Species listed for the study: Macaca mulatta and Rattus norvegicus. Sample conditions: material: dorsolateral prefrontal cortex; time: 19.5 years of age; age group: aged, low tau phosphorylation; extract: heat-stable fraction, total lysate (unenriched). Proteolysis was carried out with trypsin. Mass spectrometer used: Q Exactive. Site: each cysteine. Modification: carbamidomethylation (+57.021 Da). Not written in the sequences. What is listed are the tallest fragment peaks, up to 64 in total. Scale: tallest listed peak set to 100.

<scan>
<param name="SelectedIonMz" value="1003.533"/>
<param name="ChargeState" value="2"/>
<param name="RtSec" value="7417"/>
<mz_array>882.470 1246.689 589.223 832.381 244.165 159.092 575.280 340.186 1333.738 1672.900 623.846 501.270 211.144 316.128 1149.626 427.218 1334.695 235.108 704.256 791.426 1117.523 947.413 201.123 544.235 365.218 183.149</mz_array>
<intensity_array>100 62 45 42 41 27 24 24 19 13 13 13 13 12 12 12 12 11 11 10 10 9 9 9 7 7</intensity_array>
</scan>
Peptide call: AYVPLESPPAVPPLPSESR, probability 90%
Formula: C92H144N22O28
Protein: Pleckstrin homology domain containing A6 (PLEKHA6, A0A5F7ZHU8)
Location: 863-881
Observed mass: 2005.051 Da
Fragment ions:
183.15,int PL-CO
211.14,int PL
235.11,b2
340.19,int PLE
365.22,int PPAV
427.22,int PLES
575.28,y5
623.85,y12²⁺
882.47,y8
1149.63,y11
1246.69,y12
1672.90,y16